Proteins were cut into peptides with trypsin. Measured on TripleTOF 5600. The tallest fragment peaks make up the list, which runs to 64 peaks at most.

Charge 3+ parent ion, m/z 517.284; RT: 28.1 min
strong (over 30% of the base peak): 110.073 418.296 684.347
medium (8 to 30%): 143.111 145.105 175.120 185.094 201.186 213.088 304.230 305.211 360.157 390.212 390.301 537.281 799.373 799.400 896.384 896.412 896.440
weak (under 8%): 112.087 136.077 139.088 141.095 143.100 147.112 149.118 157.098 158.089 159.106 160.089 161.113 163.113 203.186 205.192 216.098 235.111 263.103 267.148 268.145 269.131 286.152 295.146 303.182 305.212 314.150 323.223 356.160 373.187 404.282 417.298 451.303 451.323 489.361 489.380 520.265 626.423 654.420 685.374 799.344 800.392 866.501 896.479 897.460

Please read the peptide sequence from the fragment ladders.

The neutral mass is 1548.830 Da for the 3+ precursor at m/z 517.284.

We read the y series from the C-terminus, starting from water plus a proton (19.018):
y1 175.120: +156.102 = R
y2 303.182: +128.062 = Q
y3 390.212: +87.030 = S
y4 537.281: +147.069 = F
y5 684.347: +147.066 = F
y6 799.373: +115.026 = D
y7 896.412: +97.039 = P
Remainder from the last y ion to MH+: 653.43 = unidentified residues

b series, reading in from the N-terminus, initial value a proton (1.007):
b1 418.296: +417.289 = L/I with the terminal +304.21
b3 654.420: +236.124 = a gap that may be H + V (this step gives no order)
b5 866.501: +212.081 = a gap that may be D + P (this step gives no order)

Combined: (itraq8)-L[236.124]PDFFSQR. These steps give only the mass of each gap. Mass does not tell L from I, so L stands for either.

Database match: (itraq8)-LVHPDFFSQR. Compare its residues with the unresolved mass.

VH weighs 236.127, for the gap of 236.124.
Total: 1548.836 Da calculated, 1548.830 Da from the precursor.

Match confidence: high, 99%
Annotated peaks: 110.073 [imm H], 112.087 [imm R-NH3], 175.120 [y1], 213.088 [internal-PD], 216.098 [internal-SQ], 263.103 [internal-DF], 267.148 [internal-FF-CO], 286.152 [y2-NH3], 295.146 [internal-FF], 303.182 [y2], 305.212 [intact tag], 360.157 [internal-PDF], 373.187 [y3-NH3], 390.212 [y3], 390.301 [a1], 418.296 [b1], 489.361 [a2], 537.281 [y4], 626.423 [a3], 654.420 [b3], 684.347 [y5], 799.373 [y6], 866.501 [b5], 896.412 [y7]